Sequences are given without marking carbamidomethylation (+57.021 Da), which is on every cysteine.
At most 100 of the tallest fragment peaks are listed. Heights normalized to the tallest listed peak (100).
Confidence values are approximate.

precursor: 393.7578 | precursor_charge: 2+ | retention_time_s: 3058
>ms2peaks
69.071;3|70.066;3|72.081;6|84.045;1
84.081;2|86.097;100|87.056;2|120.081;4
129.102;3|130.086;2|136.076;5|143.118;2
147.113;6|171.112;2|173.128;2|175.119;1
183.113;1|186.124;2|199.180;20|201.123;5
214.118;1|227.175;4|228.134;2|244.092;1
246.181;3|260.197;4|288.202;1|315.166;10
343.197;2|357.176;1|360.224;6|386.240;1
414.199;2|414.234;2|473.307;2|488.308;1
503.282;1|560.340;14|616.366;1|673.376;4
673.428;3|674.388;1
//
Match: ILSINVK
Confidence: 99%
Modified residues: none; Calculated mass: 785.5011 Da; Share of listed intensity explained: 83%; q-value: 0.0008; Observed mass: 785.501 Da; Stretches of unproven order: none
Peak assignments: 72.081 (immonium V), 84.081 (immonium K-NH3), 86.097 (immonium L/I), 87.056 (immonium N), 129.102 (y1-H2O), 130.086 (y1-NH3), 147.113 (y1), 173.128 (internal LS-CO), 183.113 (internal LS-H2O), 186.124 (internal NV-CO), 199.180 (a2), 201.123 (internal LS), 214.118 (internal NV), 227.175 (b2), 228.134 (internal IN), 246.181 (y2), 315.166 (internal SIN), 343.197 (y3-NH3), 360.224 (y3), 414.234 (internal SINV), 473.307 (y4), 560.340 (y5), 673.428 (y6)

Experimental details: Taxon: Dicentrarchus labrax. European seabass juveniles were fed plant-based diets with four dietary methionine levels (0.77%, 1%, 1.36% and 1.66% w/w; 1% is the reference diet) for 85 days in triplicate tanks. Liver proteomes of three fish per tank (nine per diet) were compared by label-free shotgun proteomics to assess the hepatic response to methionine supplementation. Experimental condition: material: liver; time: 85 days of feeding. For digestion, trypsin was used. The measurements were made on Q Exactive.